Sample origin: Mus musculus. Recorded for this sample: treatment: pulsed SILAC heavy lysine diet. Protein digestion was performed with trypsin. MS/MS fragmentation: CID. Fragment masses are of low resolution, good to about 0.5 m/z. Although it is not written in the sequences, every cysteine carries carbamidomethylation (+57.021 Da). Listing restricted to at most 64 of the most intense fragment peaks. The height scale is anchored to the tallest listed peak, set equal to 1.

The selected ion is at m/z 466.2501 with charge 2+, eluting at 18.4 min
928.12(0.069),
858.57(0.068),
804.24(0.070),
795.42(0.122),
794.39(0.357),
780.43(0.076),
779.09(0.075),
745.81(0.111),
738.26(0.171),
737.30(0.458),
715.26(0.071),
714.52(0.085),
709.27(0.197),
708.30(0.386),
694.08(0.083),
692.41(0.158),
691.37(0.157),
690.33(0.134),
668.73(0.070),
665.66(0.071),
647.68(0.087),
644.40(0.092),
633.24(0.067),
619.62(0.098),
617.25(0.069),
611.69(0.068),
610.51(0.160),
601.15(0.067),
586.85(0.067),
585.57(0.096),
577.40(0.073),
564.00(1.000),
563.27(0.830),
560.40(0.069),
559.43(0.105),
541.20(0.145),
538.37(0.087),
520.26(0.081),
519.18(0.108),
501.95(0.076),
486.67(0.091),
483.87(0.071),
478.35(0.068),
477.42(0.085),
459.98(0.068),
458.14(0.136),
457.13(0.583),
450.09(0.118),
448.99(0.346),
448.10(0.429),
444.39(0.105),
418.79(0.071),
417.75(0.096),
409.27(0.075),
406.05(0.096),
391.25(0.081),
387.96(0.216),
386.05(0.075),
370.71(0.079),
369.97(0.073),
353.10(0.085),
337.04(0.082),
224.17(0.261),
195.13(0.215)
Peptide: HGPVSTEAK(+6), probability 99%
Chemical formula: C33[13C]6H64N12O14; Theoretical neutral mass: 930.4866 Da; Cleavages seen: 5 of 8; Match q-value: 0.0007
Peaks accounted for:
- b2+, 195.13
- y2+, 224.17
- y3+, 353.10
- b4+, 391.25
- parent-H2O++, 457.13
- y5+, 541.20
- b7-H2O+, 690.33
- b7+, 708.30
- b7+ isotope, 709.27
- y7+, 737.30
- y7+ isotope, 738.26
- y8+, 794.39
- y8+ isotope, 795.42